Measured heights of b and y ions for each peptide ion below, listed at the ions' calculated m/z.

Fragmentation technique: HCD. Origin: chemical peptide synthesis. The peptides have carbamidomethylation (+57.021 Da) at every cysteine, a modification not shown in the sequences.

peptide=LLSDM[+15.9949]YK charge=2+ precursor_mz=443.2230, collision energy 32
(147.113, 1200) y_1
(227.175, 1600) b_2
(310.176, 2099) y_2
(457.212, 1700) y_3
(572.238, 800) y_4
(659.271, 9999) y_5
(772.355, 3200) y_6

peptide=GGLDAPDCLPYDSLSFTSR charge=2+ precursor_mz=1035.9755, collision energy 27
(175.119, 200) y_1
(228.134, 300) b_3
(262.151, 400) y_2
(343.161, 900) b_4
(363.199, 800) y_3
(414.198, 1600) b_5
(510.267, 500) y_4
(511.251, 200) b_6
(586.783, 100) y_10(2+)
(597.299, 1100) y_5
(626.278, 200) b_7
(710.383, 300) y_6
(786.309, 500) b_8
(797.415, 1100) y_7
(829.380, 4399) y_14(2+)
(864.898, 1400) y_15(2+)
(899.393, 1600) b_9
(912.442, 600) y_8
(1075.505, 400) y_9
(1159.509, 100) b_11
(1172.558, 9999) y_10
(1285.642, 1100) y_11
(1445.673, 700) y_12
(1560.700, 400) y_13
(1561.684, 300) b_15
(1657.753, 3200) y_14
(1728.790, 200) y_15

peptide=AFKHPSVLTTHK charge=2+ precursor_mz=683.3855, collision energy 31
(147.113, 1100) y_1
(219.113, 300) b_2
(284.172, 1200) y_2
(347.208, 600) b_3
(385.219, 900) y_3
(484.267, 1400) b_4
(486.267, 800) y_4
(510.285, 1899) y_9(2+)
(574.333, 500) y_10(2+)
(581.319, 600) b_5
(599.351, 900) y_5
(647.867, 400) y_11(2+)
(785.452, 900) y_7
(882.504, 9999) y_8
(1019.563, 2099) y_9

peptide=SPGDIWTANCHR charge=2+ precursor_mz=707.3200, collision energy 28
(175.119, 1212) y_1
(185.092, 909) b_2
(242.114, 606) b_3
(312.178, 606) y_2
(357.140, 4243) b_4
(470.225, 3029) b_5
(472.209, 909) y_3
(472.711, 606) y_7(2+)
(529.253, 606) y_8(2+)
(586.251, 1515) y_4
(586.767, 606) y_9(2+)
(615.278, 1212) y_10(2+)
(656.304, 1212) b_6
(657.289, 3029) y_5
(663.804, 3332) y_11(2+)
(757.352, 606) b_7
(758.336, 6059) y_6
(944.416, 9999) y_7
(1057.500, 2727) y_8
(1172.527, 606) y_9
(1229.548, 1515) y_10

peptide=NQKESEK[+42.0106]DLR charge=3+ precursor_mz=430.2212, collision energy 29
(175.119, 2199) y_1
(202.119, 100) y_3(2+)
(243.109, 700) b_2
(287.171, 1899) y_4(2+)
(288.203, 9999) y_2
(395.209, 100) y_6(2+)
(403.230, 8100) y_3
(500.246, 200) b_4
(523.777, 2600) y_8(2+)
(573.336, 4599) y_4
(702.378, 800) y_5
(716.321, 400) b_6
(789.410, 1800) y_6
(918.453, 1500) y_7

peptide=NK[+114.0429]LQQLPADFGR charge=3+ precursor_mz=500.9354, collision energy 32
(175.119, 400) y_1
(232.140, 100) y_2
(299.669, 400) b_4(2+)
(331.666, 1999) y_6(2+)
(357.188, 800) b_2
(363.698, 300) b_5(2+)
(379.209, 2400) y_3
(470.272, 800) b_3
(494.236, 900) y_4
(504.285, 200) b_8(2+)
(565.273, 1400) y_5
(598.331, 900) b_4
(662.326, 9999) y_6
(726.389, 1700) b_5
(775.410, 300) y_7
(839.473, 200) b_6

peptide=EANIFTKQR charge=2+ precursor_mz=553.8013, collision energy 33
(175.119, 1200) y_1
(201.087, 900) b_2
(303.178, 900) y_2
(315.130, 3200) b_3
(340.198, 600) y_5(2+)
(396.740, 500) y_6(2+)
(428.214, 400) b_4
(431.272, 1100) y_3
(453.761, 1100) y_7(2+)
(489.280, 1000) y_8(2+)
(532.320, 4199) y_4
(679.389, 9999) y_5
(792.473, 2099) y_6
(906.516, 1800) y_7
(977.553, 200) y_8

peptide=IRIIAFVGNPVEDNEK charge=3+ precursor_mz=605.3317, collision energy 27
(147.113, 300) y_1
(270.192, 2099) b_2
(357.737, 400) b_6(2+)
(383.277, 200) b_3
(390.198, 700) y_3
(407.271, 600) b_7(2+)
(415.698, 9999) y_7(2+)
(435.782, 400) b_8(2+)
(472.720, 900) y_8(2+)
(492.803, 400) b_9(2+)
(496.361, 400) b_4
(501.230, 400) y_9(2+)
(505.225, 800) y_4
(541.329, 300) b_10(2+)
(550.765, 100) y_10(2+)
(567.398, 1700) b_5
(624.299, 100) y_11(2+)
(634.268, 3000) y_5
(659.817, 1100) y_12(2+)
(712.898, 100) b_13(2+)
(714.466, 7299) b_6
(716.359, 500) y_13(2+)
(733.336, 2400) y_6
(769.920, 400) b_14(2+)
(772.901, 9999) y_14(2+)
(813.535, 2600) b_7
(830.389, 8998) y_7
(834.441, 200) b_15(2+)
(850.952, 400) y_15(2+)
(870.556, 4299) b_8
(944.432, 700) y_8
(984.599, 4099) b_9
(1001.453, 2099) y_9
(1100.522, 200) y_10
(1318.627, 200) y_12

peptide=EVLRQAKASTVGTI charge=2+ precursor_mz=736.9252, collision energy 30
(132.102, 1999) y_1
(229.118, 3999) b_2
(233.150, 3999) y_2
(490.287, 1999) y_5
(492.285, 3999) b_9(2+)
(498.303, 3999) b_4
(542.809, 1999) b_10(2+)
(577.319, 1999) y_6
(592.343, 7997) b_11(2+)
(620.854, 3999) b_12(2+)
(626.362, 1999) b_5
(671.378, 6000) b_13(2+)
(672.404, 1999) y_13(2+)
(697.399, 9999) b_6
(825.494, 9999) b_7
(896.531, 9999) b_8
(983.563, 6000) b_9
(1084.611, 3999) b_10
(1183.679, 3999) b_11
(1240.701, 1999) b_12

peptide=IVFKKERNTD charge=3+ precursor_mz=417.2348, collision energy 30
(134.045, 200) y_1
(213.160, 800) b_2
(235.092, 200) y_2
(381.691, 500) y_6(2+)
(445.738, 3798) y_7(2+)
(505.237, 600) y_4
(519.272, 9999) y_8(2+)
(568.807, 8100) y_9(2+)
(634.279, 1899) y_5
(762.374, 4699) y_6
(890.469, 1200) y_7
(1037.537, 200) y_8